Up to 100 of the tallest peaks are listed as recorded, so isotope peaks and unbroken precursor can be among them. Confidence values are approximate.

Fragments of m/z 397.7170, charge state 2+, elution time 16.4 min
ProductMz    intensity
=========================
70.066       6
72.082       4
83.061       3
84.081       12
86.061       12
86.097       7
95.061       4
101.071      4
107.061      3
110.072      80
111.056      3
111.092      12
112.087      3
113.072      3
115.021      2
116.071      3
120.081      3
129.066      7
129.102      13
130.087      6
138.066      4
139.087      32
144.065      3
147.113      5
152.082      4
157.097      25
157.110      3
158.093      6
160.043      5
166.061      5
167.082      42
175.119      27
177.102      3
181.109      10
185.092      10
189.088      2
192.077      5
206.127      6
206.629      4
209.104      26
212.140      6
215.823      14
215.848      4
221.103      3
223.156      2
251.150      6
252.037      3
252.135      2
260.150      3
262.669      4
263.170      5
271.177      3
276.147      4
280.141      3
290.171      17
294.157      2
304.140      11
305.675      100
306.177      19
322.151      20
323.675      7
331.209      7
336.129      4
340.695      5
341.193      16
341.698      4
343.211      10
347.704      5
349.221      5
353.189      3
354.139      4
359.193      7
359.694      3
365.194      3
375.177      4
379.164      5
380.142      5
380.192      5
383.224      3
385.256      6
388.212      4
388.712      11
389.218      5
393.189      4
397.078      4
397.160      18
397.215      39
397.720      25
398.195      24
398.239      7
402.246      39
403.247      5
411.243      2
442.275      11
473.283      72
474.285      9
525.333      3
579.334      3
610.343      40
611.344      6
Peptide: (ac)-AAHAAGVR
Confidence: 85%
PTMs: acetylation on the N-terminus
Intensity explained: 60%
Cleavages seen: 6 of 7
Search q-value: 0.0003
Source protein: Uridine phosphorylase 1 (Upp1, P52624)
Residues: 239-246
Residues the ladder does not order: G6-V7
Interpreted peaks:
immonium V: 72.08
a1: 86.06
int AG-CO: 101.07
immonium H: 110.07
immonium R-NH3: 112.09
int AG: 129.07
a2: 157.10
y1-H2O: 157.11
y1-NH3: 158.09
b2-H2O: 167.08
y1: 175.12
int AH-CO: 181.11
b2: 185.09
int AH: 209.10
int AHA: 280.14
a3: 294.16
b3-H2O: 304.14
y6^2: 305.68
y6^2 isotope: 306.18
b3: 322.15
y3: 331.21
y7^2: 341.19
y7^2 isotope: 341.70
a4: 365.19
b4-H2O: 375.18
precursor-H2O^2: 388.71
b4: 393.19
precursor^2: 397.72
y4: 402.25
y4 isotope: 403.25
y5: 473.28
y5 isotope: 474.29
y6: 610.34
y6 isotope: 611.34

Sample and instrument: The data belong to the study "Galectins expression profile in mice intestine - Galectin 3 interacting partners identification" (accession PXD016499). Species sampled: Mus musculus. The protease used was trypsin. MS/MS fragmentation: HCD.